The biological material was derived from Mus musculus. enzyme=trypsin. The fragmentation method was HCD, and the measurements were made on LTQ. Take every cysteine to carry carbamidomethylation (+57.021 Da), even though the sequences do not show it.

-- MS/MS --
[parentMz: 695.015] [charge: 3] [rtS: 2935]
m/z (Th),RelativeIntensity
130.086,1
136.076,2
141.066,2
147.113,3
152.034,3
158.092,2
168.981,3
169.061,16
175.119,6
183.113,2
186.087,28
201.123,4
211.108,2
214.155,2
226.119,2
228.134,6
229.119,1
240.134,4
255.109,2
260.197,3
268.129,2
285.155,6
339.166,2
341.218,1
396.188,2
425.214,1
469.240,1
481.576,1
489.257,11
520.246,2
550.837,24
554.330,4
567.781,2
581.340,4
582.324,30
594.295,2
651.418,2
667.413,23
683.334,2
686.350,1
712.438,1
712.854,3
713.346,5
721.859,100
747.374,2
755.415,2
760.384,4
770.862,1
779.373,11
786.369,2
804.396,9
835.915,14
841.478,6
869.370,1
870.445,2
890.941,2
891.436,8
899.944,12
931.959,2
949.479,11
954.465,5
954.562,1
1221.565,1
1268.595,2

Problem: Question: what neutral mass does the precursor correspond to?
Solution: Using (m/z − 1.00728) × 3, the mass is 2082.023 Da.

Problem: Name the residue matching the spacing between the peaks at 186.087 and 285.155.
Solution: The gap is 99.068, which matches valine (V), residue mass 99.068.

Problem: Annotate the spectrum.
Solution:
ion	m/z
y1 +R	175.119
y3 +WQ	489.257
y5 +RD	760.384
y11++	721.859
y12++ +D	779.373
y13++ +L	835.915
y14++ +Q	899.944
y15++ +V	949.479
b2 +GQ	186.087
b3 +V	285.155
b15++	890.941
y11-H2O++	712.854
y11-NH3++	713.346
y12-NH3++	770.862
y14-NH3++	891.436
b2-NH3	169.061
b3-NH3	268.129
b4-NH3	396.188
a2	158.092
internal-LD-CO	201.123
internal-PQ	226.119
internal-QV	228.134
internal-LD	229.119
internal-VQL	341.218
internal-PQTLQD	683.334

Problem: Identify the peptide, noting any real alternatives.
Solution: GQVQLDPQTLQDRDWQR
Confidence in the match: 99%
Also possible: none